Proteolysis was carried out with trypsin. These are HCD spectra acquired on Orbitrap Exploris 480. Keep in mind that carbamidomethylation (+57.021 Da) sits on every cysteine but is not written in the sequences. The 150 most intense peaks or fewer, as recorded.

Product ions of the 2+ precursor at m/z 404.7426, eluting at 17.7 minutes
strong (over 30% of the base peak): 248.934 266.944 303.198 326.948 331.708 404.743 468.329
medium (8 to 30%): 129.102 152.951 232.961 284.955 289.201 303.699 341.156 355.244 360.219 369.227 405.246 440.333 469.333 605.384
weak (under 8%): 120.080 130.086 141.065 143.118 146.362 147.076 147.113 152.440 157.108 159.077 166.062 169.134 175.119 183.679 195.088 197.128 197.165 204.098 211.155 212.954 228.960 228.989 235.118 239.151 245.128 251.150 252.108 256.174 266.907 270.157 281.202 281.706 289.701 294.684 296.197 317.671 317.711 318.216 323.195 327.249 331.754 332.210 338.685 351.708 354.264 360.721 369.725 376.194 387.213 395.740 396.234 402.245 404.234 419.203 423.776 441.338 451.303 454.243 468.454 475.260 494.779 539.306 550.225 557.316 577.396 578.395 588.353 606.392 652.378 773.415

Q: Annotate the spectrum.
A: [(147.076, "y2 +GA"), (204.098, "y3 +G"), (341.156, "y4 +H"), (454.243, "y5 +L"), (652.378, "y7 +VV"), (256.174, "b2 +RV"), (355.244, "b3 +V"), (468.329, "b4 +L"), (605.384, "b5 +H"), (303.198, "b5²⁺"), (331.708, "b6²⁺ +G"), (360.219, "b7²⁺ +G"), (239.151, "b2-NH3"), (451.303, "b4-NH3"), (294.684, "b5-NH3²⁺"), (323.195, "b6-NH3²⁺"), (351.708, "b7-NH3²⁺"), (327.249, "a3"), (440.333, "a4"), (577.396, "a5"), (395.740, "p-H2O²⁺"), (396.234, "p-NH3²⁺"), (404.743, "p²⁺"), (252.108, "int HGG"), (303.699, "b5²⁺+i"), (332.210, "b6²⁺+i"), (360.721, "b7²⁺+i"), (405.246, "p²⁺+i"), (441.338, "a4+i"), (469.333, "b4+i"), (578.395, "a5+i"), (606.392, "b5+i")]

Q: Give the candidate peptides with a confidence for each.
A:
#1 RVVLHGGA - 99%